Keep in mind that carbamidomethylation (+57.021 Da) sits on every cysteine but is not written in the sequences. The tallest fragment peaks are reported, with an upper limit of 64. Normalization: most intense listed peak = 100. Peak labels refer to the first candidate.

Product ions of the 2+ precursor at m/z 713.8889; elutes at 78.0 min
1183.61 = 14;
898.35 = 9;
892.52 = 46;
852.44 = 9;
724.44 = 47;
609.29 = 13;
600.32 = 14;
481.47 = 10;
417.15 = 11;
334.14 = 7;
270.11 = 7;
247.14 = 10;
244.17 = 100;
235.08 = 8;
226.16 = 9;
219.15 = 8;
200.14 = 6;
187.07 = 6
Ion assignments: a2+ = 219.15, y2-H2O+ = 226.16, y2+ = 244.17, b2+ = 247.14, y8+ = 852.44, b11+ = 1183.61
Assignment: VFTNIHSAVVDPK
ID confidence: probable, 90%
Alternatives: none
Elemental formula: C65H103N17O19; Theoretical neutral mass: 1425.7616 Da; Error: +1.1 ppm; Explained intensity: 45%; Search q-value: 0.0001; Protein: dCTP deaminase (dcd, Q9HYC9); Observed mass: 1425.763 Da; Residues the ladder does not order: V1-F2, T3-I5, H6-D11, P12-K13

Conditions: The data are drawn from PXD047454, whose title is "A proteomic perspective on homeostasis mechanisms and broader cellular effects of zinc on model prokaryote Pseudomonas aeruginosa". Sample source (organism): Pseudomonas aeruginosa PAO1. Recorded for this sample: material: cells; medium: M9 minimal medium; time: 16 h (mid-log phase). Cleavage enzyme: trypsin. Analysis was carried out on Q Exactive.